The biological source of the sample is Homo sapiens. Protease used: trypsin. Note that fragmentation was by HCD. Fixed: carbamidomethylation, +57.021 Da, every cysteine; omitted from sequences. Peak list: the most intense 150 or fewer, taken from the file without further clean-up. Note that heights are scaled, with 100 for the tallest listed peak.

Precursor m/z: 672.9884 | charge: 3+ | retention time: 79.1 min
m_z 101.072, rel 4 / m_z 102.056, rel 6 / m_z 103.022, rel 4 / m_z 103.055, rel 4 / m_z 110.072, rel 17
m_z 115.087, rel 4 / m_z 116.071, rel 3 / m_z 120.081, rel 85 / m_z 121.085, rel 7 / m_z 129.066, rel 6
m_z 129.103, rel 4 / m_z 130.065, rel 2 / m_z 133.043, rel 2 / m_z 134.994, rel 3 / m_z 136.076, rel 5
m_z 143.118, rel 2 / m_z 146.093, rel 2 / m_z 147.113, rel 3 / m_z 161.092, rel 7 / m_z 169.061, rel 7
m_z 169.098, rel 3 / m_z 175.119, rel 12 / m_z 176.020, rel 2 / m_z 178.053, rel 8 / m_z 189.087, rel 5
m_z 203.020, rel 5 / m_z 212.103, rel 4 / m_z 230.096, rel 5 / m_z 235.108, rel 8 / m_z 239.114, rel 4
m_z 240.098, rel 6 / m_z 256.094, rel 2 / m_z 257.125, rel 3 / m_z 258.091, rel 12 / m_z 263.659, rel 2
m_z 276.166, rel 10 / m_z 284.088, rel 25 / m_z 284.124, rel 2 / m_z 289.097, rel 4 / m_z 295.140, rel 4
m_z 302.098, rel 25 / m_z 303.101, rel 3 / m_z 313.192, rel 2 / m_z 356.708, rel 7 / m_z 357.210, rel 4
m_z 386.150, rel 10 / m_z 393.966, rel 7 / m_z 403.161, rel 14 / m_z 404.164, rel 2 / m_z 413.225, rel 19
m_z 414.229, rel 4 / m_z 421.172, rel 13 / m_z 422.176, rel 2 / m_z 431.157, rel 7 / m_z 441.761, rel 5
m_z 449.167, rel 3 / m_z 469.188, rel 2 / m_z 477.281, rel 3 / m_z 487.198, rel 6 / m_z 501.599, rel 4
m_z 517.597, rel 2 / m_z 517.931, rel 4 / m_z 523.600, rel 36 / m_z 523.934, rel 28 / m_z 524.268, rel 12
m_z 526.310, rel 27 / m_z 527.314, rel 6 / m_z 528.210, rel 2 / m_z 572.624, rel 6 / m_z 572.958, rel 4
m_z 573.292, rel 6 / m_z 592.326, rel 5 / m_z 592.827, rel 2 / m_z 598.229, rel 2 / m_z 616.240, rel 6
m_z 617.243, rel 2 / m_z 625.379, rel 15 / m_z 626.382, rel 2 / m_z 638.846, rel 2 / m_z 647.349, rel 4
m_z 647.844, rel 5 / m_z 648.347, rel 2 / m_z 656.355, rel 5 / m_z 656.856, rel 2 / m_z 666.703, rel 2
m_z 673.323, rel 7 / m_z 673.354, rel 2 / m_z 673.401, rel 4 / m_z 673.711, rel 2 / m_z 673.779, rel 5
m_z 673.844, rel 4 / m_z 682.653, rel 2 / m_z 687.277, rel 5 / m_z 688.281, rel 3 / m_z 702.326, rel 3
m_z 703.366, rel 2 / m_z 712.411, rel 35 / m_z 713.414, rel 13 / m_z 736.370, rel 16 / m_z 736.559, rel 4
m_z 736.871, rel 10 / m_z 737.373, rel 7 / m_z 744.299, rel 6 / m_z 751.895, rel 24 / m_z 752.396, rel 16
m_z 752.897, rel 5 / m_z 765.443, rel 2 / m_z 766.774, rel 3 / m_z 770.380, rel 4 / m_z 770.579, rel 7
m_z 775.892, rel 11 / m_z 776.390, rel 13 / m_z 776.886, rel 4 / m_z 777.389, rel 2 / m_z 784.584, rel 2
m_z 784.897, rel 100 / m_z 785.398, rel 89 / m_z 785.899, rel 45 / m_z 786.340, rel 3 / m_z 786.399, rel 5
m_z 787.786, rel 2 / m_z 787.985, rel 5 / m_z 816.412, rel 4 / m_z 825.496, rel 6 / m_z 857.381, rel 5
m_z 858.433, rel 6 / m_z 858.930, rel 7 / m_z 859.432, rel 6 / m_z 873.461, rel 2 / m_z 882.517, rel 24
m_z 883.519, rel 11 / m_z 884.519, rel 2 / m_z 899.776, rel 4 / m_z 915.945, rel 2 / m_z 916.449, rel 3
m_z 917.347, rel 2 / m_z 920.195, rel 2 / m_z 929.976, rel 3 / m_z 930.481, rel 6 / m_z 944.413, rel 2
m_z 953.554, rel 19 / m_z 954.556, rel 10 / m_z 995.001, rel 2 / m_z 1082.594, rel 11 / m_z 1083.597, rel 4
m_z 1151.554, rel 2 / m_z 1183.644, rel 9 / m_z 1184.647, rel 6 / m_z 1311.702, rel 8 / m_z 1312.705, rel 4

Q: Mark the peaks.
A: 175.119 y1 +R, 276.166 y2 +T, 413.225 y3 +H, 526.310 y4 +I, 263.659 y4^2+, 625.379 y5 +V, 313.192 y5^2+, 712.411 y6 +S, 356.708 y6^2+, 825.496 y7 +L, 882.517 y8 +G, 441.761 y8^2+, 953.554 y9 +A, 477.281 y9^2+, 1082.594 y10 +E, 1183.644 y11 +T, 592.326 y11^2+, 1311.702 y12 +Q, 656.355 y12^2+, 736.370 y13^2+ +C, 784.897 y14^2+ +P, 858.433 y15^2+ +F, 572.624 y15^3+, 915.945 y16^2+ +D, 302.098 b3 +EGD, 449.167 b4 +F, 647.349 y12-H2O^2+, 647.844 y12-NH3^2+, 775.892 y14-H2O^2+, 776.390 y14-NH3^2+, 169.061 b2-H2O, 284.088 b3-H2O, 431.157 b4-H2O, 528.210 b5-H2O, 917.347 b8-H2O, 102.056 a1, 421.172 a4, 129.066 int AG, 230.096 int PC-CO, 239.114 int HT, 258.091 int PC, 289.097 int CQ, 386.150 int PCQ, 487.198 int PCQT, 616.240 int PCQTE, 687.277 int PCQTEA, 101.072 immonium Q, 110.072 immonium H, 120.081 immonium F, 133.043 immonium C(cam), 121.085 immonium F 13C, 303.101 b3 13C, 357.210 y6^2+ 13C, 414.229 y3 13C, 422.176 a4 13C, 527.314 y4 13C, 572.958 y15^3+ 13C, 573.292 y15^3+ 13C2, 592.827 y11^2+ 13C, 617.243 int PCQTE 13C, 626.382 y5 13C, 648.347 y12-NH3^2+ 13C, 656.856 y12^2+ 13C, 688.281 int PCQTEA 13C, 713.414 y6 13C, 736.871 y13^2+ 13C, 737.373 y13^2+ 13C2, 776.886 y14-NH3^2+ 13C, 777.389 y14-NH3^2+ 13C2, 785.398 y14^2+ 13C, 785.899 y14^2+ 13C2, 786.399 y14^2+ 13C3, 858.930 y15^2+ 13C, 859.432 y15^2+ 13C2, 883.519 y8 13C, 884.519 y8 13C2, 916.449 y16^2+ 13C, 954.556 y9 13C, 1083.597 y10 13C, 1184.647 y11 13C, 1312.705 y12 13C

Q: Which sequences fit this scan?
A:
1) EGDFPCQTEAGLSVIHTR	0.99